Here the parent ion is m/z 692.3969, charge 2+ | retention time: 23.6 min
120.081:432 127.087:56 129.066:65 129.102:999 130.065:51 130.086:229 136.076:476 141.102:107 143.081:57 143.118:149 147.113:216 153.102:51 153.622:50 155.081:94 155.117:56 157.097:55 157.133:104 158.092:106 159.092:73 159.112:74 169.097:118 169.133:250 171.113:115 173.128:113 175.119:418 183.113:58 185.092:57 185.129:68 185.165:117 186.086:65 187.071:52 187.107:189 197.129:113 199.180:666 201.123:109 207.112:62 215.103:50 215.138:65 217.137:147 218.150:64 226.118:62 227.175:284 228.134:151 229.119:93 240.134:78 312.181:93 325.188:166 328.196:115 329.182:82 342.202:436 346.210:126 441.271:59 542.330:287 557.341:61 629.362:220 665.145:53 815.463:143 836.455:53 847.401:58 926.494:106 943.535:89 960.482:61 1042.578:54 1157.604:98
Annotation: 129.102 = y1-H2O | 130.086 = y1-NH3 | 147.113 = y1 | 199.180 = a2 | 201.123 = y2-NH3 | 218.150 = y2 | 227.175 = b2 | 325.188 = internal PVQ | 328.196 = y3-H2O | 329.182 = y3-NH3 | 342.202 = b3 | 346.210 = y3 | 441.271 = b4 | 542.330 = y5 | 629.362 = y6 | 815.463 = y8 | 926.494 = y9-NH3 | 1042.578 = y10 | 1157.604 = y11
Putative peptide: IIDVQSVSPVQAK [near certain]
Modified residues: none | Theoretical neutral mass: 1382.7769 Da | Mass error: +1.7 ppm | Explained intensity: 47% | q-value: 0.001

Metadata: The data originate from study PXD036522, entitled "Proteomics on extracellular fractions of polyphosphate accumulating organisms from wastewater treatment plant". Conditions of this sample: organism: polyphosphate accumulating organism enrichment (Ca. Accumulibacter, Dechloromonas); material: extracellular polymeric substances of enrichment biomass; treatment: 13C-acetate labelling; medium: mineral medium with acetate and yeast extract; setting: anaerobic-aerobic sequencing batch reactor, end of aerobic phase; extract: alkaline EPS extraction (0.1 M NaOH, 80 °C). Proteolysis: trypsin. Measured on Q Exactive (HCD).